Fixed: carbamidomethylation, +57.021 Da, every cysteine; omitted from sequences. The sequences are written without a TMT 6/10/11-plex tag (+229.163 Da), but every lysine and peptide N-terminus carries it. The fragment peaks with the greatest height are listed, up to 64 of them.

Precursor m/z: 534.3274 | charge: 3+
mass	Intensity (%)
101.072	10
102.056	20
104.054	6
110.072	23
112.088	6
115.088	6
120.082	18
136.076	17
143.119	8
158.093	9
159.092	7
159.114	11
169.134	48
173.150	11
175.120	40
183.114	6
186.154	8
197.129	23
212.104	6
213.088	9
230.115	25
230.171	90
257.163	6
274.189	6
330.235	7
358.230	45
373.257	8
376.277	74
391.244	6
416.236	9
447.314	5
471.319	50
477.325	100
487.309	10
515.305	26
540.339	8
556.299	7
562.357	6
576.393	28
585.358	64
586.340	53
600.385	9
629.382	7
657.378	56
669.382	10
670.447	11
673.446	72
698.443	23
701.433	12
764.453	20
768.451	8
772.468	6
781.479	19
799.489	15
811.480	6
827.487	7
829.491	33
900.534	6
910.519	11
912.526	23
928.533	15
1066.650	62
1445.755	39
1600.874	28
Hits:
  QLNLTEPVTK: secure, 99%
Molecular formula: C66[13C]8H127N15[15N]2O21; Calculated monoisotopic mass: 1599.9602 Da; Precursor error: +0.1 ppm; Cleavages seen: 9 of 9; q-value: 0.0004; From protein: Cytochrome c oxidase subunit 2 (ctaC, Q0KES8); Species: Cupriavidus necator; Measured neutral mass: 1599.960 Da; Order not fixed by the main ion series: none
Annotation:
ion	m/z
y1	376.277
y2	477.325
y3	576.393
y4	673.446
b1	358.230
b2	471.319
b3	585.358
b4	698.443
b5	799.489
b6	928.533
b5-H2O	781.479
b6-H2O	910.519
a1	330.235
a4	670.447
a6	900.534
immonium Q	101.072
immonium E	102.056
tag ion	230.171

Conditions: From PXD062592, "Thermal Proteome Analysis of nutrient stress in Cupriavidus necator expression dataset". The sample was obtained from Cupriavidus necator H16. enzyme=trypsin. The experiment used Q Exactive as its mass spectrometer. Charge deconvolution was applied to those fragments whose charge was readable.